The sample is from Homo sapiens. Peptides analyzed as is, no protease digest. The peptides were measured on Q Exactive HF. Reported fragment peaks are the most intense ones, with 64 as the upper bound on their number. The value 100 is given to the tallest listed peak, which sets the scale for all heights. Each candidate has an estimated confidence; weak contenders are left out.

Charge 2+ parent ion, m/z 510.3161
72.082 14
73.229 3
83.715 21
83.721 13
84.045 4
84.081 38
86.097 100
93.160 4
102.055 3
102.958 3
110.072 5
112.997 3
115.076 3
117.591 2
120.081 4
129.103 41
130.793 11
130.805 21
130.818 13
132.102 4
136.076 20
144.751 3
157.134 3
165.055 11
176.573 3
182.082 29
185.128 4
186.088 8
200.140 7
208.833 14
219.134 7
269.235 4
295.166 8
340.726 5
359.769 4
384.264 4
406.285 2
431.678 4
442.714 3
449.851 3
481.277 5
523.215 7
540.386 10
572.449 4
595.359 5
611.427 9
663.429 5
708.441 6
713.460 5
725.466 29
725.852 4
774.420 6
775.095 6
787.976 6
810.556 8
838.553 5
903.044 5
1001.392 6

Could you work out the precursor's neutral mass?
First m/z − 1.00728, then × 2: 1018.618 Da.

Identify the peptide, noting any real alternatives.
KVKAIANLY (prob. 0.95)

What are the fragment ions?
- y(1), 182.08
- y(2), 295.17
- b(5), 540.39
- b(6), 611.43
- b(7), 725.47
- b(8), 838.55
- b(7)-17, 708.44
- a(8), 810.56
- int. KAIA, 384.26
- V immonium, 72.08
- K-17 immonium, 84.08
- L/I immonium, 86.10
- Y immonium, 136.08

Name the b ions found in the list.
b5, b6, b7 and b8.

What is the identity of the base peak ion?
m/z 86.097 is labelled L/I immonium, which refers to the immonium ion of leucine or isoleucine.

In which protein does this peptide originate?
Ran GTPase-activating protein 1 (RANGAP1, P46060), residues 528 to 536.